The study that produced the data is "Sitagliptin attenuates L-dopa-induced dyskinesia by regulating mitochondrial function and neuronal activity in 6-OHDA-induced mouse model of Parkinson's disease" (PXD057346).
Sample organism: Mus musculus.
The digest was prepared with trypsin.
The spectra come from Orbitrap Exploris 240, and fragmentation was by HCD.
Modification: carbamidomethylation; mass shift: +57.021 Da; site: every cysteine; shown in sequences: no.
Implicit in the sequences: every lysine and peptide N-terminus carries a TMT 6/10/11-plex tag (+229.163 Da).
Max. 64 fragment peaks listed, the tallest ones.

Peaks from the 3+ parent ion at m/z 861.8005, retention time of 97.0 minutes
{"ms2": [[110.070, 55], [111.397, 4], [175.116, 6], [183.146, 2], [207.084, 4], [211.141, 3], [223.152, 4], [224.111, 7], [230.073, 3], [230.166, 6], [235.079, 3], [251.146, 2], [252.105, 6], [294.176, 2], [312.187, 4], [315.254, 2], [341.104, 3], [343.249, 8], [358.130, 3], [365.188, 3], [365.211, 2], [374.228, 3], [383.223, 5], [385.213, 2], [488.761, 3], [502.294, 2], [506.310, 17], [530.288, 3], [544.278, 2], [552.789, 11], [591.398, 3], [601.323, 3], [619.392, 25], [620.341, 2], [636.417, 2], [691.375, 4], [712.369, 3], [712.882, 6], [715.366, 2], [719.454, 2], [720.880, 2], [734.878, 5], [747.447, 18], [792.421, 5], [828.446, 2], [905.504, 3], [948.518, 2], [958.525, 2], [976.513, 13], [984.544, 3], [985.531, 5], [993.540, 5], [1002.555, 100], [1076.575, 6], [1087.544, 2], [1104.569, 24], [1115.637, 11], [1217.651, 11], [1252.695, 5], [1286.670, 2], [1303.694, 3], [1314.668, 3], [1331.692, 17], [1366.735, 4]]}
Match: LYLQDNQINHIPLTAFANLR (prob. 99%)
Formula: C115[13C]4H188N31[15N]O32
Mass error: -14.5 ppm
Bond coverage: 15 of 19
Source protein: Leucine-rich repeat transmembrane protein FLRT2 (Flrt2, Q8BLU0)
Position in protein: 257-276
Protein's organism: Mus musculus
Ion assignments: 110.070: imm H | 175.116: y1 | 183.146: int(IP-CO) | 211.141: int(IP) | 223.152: int(HI-CO) | 224.111: int(NH-CO) | 230.073: int(DN) | 230.166: intact tag | 251.146: int(HI) | 252.105: int(NH) | 294.176: int(PLT-H2O) | 312.187: int(PLT) | 315.254: a1 | 343.249: b1 | 358.130: int(QDN) | 365.188: int(INH) | 383.223: int(PLTA) | 385.213: y3-NH3 | 506.310: b2 | 530.288: int(PLTAF) | 591.398: a3 | 601.323: int(PLTAFA) | 619.392: b3 | 620.341: y5 | 691.375: y6 | 719.454: a4 | 734.878: b10++ | 747.447: b4 | 792.421: y7 | 905.504: y8 | 948.518: a6 | 976.513: b6 | 984.544: y9-H2O | 985.531: y9-NH3 | 1002.555: y9 | 1076.575: a7 | 1087.544: b7-NH3 | 1104.569: b7 | 1115.637: y10 | 1217.651: b8 | 1252.695: y11 | 1303.694: a9 | 1314.668: b9-NH3 | 1331.692: b9 | 1366.735: y12